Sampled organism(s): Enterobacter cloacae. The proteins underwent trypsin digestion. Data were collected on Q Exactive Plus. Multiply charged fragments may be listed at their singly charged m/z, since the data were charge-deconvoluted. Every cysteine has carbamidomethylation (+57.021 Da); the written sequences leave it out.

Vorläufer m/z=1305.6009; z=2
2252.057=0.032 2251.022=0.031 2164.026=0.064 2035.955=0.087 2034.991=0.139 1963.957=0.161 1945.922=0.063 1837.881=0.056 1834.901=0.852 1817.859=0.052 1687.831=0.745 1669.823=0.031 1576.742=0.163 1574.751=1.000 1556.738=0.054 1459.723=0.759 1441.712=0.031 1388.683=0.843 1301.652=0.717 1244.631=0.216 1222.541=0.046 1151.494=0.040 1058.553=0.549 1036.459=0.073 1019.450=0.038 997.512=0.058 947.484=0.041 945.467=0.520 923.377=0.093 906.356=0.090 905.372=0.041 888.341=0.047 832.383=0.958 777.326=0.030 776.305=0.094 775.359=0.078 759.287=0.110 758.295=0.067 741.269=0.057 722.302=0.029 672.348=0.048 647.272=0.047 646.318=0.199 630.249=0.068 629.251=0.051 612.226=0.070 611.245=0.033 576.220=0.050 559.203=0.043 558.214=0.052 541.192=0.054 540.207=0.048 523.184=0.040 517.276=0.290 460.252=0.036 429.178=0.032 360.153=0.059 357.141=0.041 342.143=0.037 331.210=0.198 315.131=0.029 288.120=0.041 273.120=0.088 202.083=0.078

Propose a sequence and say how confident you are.
SNASSEAEFLDASGWLLGEEGEGVR
Match probability: 99%

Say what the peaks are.
1574.75 y15+, 832.38 y8+, 1834.90 y17+, 1388.68 y13+, 1459.72 y14+, 1687.83 y16+, 1301.65 y12+, 1058.55 y10+, 945.47 y9+, 517.28 y5+, 1244.63 y11+, 646.32 y6+, 331.21 y3+, 1963.96 y18+, 2034.99 y19+, 759.29 b8-NH3+, 776.31 b8+, 923.38 b9+, 906.36 b9-NH3+, 273.12 b3+, 202.08 b2+, 775.36 y7+, 1036.46 b10+, 758.30 b8-H2O+, 2164.03 y20+, 1945.92 y18-H2O+, 360.15 b4+, 1556.74 y15-H2O+, 558.21 b6-H2O+, 1817.86 b18-H2O+, 629.25 b7-H2O+, 647.27 b7+, 1222.54 b12+, 559.20 b6-NH3+, 905.37 b9-H2O+, 288.12 internal SEA, 1151.49 b11+, 342.14 b4-H2O+, 460.25 y4+, 429.18 b5-H2O+, 1669.82 y16-H2O+, 1441.71 y14-H2O+

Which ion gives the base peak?
The annotation at m/z 1574.751 is y15+, which stands for the last 15 residues (DASGWLLGEEGEGVR), charge 1+.

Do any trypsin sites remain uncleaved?
None.

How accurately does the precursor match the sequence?
Taking 1305.6014 as the calculated m/z, the error equals -0.3 ppm.

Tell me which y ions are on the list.
y3, y4, y5, y6, y7, y8, y9, y10, y11, y12, y13, y14, y15, y16, y17, y18, y19 and y20.